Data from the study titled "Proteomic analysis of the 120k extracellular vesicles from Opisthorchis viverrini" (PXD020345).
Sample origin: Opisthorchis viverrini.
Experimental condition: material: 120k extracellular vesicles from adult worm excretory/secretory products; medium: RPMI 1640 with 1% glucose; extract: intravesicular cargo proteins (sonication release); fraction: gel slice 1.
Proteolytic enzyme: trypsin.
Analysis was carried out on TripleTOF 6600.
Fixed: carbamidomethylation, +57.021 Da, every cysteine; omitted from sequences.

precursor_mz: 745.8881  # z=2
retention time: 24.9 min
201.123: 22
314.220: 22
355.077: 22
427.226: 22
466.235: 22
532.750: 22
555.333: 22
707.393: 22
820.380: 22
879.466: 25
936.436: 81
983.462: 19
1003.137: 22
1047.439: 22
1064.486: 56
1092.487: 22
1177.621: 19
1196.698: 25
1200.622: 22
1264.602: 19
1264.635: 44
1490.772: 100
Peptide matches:
#1 LLSIQNDLQAM(+15.99)TK	90%
Molecular formula: C63H111N17O22S | Intensity explained: 71% | Bonds covered: 6 of 12 | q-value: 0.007
Peak annotations:
internal LS 201.12
y4 466.24
y9^2 532.75
b5 555.33
y6 707.39
b8-18 879.47
y8 936.44
y9-17 1047.44
y9 1064.49
y10 1177.62
y11-64 1200.62
y11 1264.64
p 1490.77